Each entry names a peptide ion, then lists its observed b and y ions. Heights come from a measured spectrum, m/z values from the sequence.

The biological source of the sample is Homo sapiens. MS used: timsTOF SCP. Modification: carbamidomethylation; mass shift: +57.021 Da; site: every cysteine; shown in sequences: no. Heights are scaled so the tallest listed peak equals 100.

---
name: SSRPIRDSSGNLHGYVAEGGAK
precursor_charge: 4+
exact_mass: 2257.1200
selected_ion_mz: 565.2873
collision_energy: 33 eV
peaks:
  635.829: 100  # b12²⁺
  332.193: 71  # y4
  631.341: 51  # y7
  579.286: 42  # b11²⁺
  349.209: 27  # b6²⁺
  851.426: 26  # y9
  522.265: 26  # b10²⁺
  532.273: 24  # y6
  494.746: 23  # y10²⁺
  704.358: 21  # b13²⁺
  1157.566: 19  # b11
  988.485: 19  # y10
  680.336: 18  # y14²⁺
  461.235: 17  # y5
  814.400: 14  # b15²⁺
  794.404: 11  # y8
  732.869: 7  # b14²⁺
  964.485: 5  # y19²⁺

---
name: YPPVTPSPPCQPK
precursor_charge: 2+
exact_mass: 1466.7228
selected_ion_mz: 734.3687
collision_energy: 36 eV
peaks:
  261.123: 100  # b2
  1011.493: 77  # y9
  358.176: 70  # b3
  726.360: 70  # y6
  1207.614: 60  # y11
  372.224: 52  # y3
  910.445: 50  # y8
  558.292: 23  # b5

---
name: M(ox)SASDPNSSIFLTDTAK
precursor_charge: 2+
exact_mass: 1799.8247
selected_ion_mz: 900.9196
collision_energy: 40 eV
peaks:
  508.171: 100  # b5
  535.272: 74  # y5
  306.112: 68  # b3
  648.356: 60  # y6
  319.198: 58  # y3
  908.509: 48  # y8
  995.541: 46  # y9
  434.225: 44  # y4
  795.425: 29  # y7
  393.144: 28  # b4
  719.266: 26  # b7
  1082.573: 24  # y10
  1293.668: 20  # y12

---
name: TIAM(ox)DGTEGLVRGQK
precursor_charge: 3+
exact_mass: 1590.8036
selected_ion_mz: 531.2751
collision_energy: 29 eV
peaks:
  522.793: 100  # y10²⁺
  1044.580: 78  # y10
  580.307: 77  # y11²⁺
  886.510: 77  # y8
  488.294: 72  # y4
  653.825: 67  # y12²⁺
  443.759: 65  # y8²⁺
  630.816: 65  # b12²⁺
  745.885: 61  # y14²⁺
  286.176: 60  # b3
  689.343: 59  # y13²⁺
  332.193: 58  # y3
  294.185: 56  # y5²⁺
  723.356: 56  # b14²⁺
  587.362: 55  # y5
  379.238: 51  # y7²⁺
  757.468: 41  # y7
  1159.607: 37  # y11
  700.446: 35  # y6
  1104.524: 34  # b11
  548.238: 27  # b5
  433.212: 18  # b4
  706.308: 6  # b7

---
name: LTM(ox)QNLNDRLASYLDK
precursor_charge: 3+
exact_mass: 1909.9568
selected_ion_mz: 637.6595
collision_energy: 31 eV
peaks:
  538.287: 100  # y4
  654.351: 79  # y11²⁺
  483.274: 78  # y8²⁺
  597.809: 77  # y10²⁺
  848.920: 76  # y14²⁺
  775.402: 73  # y13²⁺
  711.373: 60  # y12²⁺
  809.440: 60  # y7
  625.319: 59  # y5
  899.444: 59  # y15²⁺
  490.233: 58  # b4
  882.933: 56  # b15²⁺
  262.140: 46  # y2
  604.276: 38  # b5
  717.360: 38  # b6
  1194.611: 38  # y10
  696.356: 37  # y6
  362.174: 31  # b3
  375.224: 25  # y3
  1286.652: 14  # b11

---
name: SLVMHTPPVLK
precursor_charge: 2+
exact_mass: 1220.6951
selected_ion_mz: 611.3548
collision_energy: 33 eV
peaks:
  654.419: 100  # y6
  300.192: 46  # b3
  553.371: 44  # y5
  260.197: 42  # y2
  1021.586: 30  # y9
  791.477: 30  # y7
  922.518: 26  # y8
  669.339: 23  # b6
  766.392: 19  # b7
  359.265: 19  # y3
  962.513: 16  # b9
  456.318: 14  # y4
  568.291: 11  # b5

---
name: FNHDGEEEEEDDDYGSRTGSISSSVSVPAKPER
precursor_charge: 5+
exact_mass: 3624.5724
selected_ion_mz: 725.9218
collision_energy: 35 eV
peaks:
  349.203: 100  # y6²⁺
  666.237: 93  # b11²⁺
  622.336: 92  # y12²⁺
  982.568: 91  # y9
  544.202: 76  # b9²⁺
  401.214: 65  # y3
  350.638: 62  # b6²⁺
  700.269: 62  # b6
  415.159: 61  # b7²⁺
  1135.423: 59  # b20²⁺
  514.204: 56  # b4
  951.506: 54  # y19²⁺
  442.253: 53  # y8²⁺
  796.468: 53  # y7
  1069.600: 52  # y10
  697.399: 52  # y6
  479.680: 46  # b8²⁺
  535.304: 42  # y10²⁺
  883.500: 41  # y8
  1087.396: 37  # b9
  958.354: 37  # b8
  608.723: 36  # b10²⁺
  829.311: 35  # b7
  399.178: 25  # b3
  529.309: 22  # y4
  600.346: 20  # y5
  1216.439: 20  # b10

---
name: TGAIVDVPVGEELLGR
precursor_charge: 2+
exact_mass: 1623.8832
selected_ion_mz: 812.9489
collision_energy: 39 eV
peaks:
  969.536: 100  # y9
  557.293: 92  # b6
  656.361: 70  # b7
  343.198: 35  # b4
  442.266: 28  # b5
  1183.632: 26  # y11
  587.351: 18  # y5
  773.415: 18  # y7
  872.484: 17  # y8
  345.224: 16  # y3
  1068.605: 15  # y10
  458.309: 15  # y4
  852.483: 15  # b9
  1282.700: 12  # y12
  716.394: 8  # y6

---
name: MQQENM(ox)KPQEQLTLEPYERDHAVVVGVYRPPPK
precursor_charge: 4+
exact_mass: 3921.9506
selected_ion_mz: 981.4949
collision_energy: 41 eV
peaks:
  913.525: 100  # y8
  751.342: 97  # b12²⁺
  438.271: 95  # y4
  341.218: 87  # y3
  1111.662: 72  # y10
  388.165: 71  # b3
  1012.594: 59  # y9
  906.381: 49  # b7
  778.286: 45  # b6
  757.436: 8  # y6

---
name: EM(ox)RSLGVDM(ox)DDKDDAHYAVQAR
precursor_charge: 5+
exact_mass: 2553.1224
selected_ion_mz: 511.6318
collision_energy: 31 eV
peaks:
  422.725: 100  # y7²⁺
  752.345: 54  # y13²⁺
  458.243: 48  # y8²⁺
  573.270: 41  # y10²⁺
  904.419: 39  # b8
  354.195: 38  # y6²⁺
  637.318: 35  # y11²⁺
  374.215: 32  # y3
  473.283: 32  # y4
  694.831: 32  # y12²⁺
  707.383: 31  # y6
  515.757: 28  # y9²⁺
  544.320: 25  # y5
  690.324: 23  # b6
  844.442: 22  # y7
  1145.533: 22  # y10
  915.480: 14  # y8
  433.186: 9  # b3
  1090.965: 3  # b19²⁺